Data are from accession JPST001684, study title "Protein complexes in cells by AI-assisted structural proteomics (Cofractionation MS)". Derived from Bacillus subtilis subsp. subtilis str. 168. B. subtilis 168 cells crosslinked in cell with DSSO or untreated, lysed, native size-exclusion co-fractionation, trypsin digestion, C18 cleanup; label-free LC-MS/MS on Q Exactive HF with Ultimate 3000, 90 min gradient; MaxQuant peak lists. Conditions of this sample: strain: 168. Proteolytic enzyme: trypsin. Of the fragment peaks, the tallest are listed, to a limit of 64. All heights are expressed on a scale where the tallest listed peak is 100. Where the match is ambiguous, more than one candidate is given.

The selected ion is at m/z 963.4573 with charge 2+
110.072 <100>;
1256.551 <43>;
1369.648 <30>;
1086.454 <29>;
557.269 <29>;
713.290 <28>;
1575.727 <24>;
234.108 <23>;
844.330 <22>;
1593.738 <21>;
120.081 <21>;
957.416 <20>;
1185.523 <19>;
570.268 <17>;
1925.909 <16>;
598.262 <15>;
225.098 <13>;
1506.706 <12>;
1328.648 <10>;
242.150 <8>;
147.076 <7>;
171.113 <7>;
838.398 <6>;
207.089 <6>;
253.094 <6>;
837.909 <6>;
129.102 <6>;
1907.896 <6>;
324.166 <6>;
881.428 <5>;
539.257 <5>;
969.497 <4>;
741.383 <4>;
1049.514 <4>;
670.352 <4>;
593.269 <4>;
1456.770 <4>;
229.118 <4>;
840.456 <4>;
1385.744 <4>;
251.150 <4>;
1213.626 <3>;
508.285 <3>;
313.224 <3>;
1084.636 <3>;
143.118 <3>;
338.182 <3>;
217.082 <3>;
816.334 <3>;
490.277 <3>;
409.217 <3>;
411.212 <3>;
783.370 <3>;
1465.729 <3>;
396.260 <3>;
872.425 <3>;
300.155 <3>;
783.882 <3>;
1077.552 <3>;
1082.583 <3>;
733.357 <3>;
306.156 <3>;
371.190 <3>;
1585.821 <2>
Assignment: [Gln->pyro-Glu]-QTTFHDMIEVALHSVSQ, high, 99%
Formula: C84H128N22O28S
Monoisotopic mass: 1924.8989 Da
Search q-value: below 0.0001
Neutral mass: 1924.900 Da
Residues whose order the peaks leave open: Q1-F4
What each peak is: 147.076 is y1; 234.108 is y2; 557.269 is y5; 670.352 is y6; 741.383 is y7; 840.456 is y8; 969.497 is y9; 1082.583 is y10; 1213.626 is y11; 1328.648 is y12; 733.357 is y13^2+; 598.262 is b5; 713.290 is b6; 844.330 is b7; 957.416 is b8; 1086.454 is b9; 1185.523 is b10; 593.269 is b10^2+; 1256.551 is b11; 1369.648 is b12; 1506.706 is b13; 1593.738 is b14; 217.082 is y2-17; 539.257 is y5-18; 1575.727 is b14-18; 837.909 is b15-18^2+; 838.398 is b15-17^2+; 570.268 is a5; 816.334 is a7; 1925.909 is precursor; 143.118 is int VA-28; 171.113 is int VA; 207.089 is int HS-18; 225.098 is int HS; 229.118 is int EV; 251.150 is int LH; 253.094 is int HD; 300.155 is int EVA; 306.156 is int HSV-18; 324.166 is int HSV; 338.182 is int LHS; 409.217 is int ALHS; 110.072 is imm(H); 120.081 is imm(F)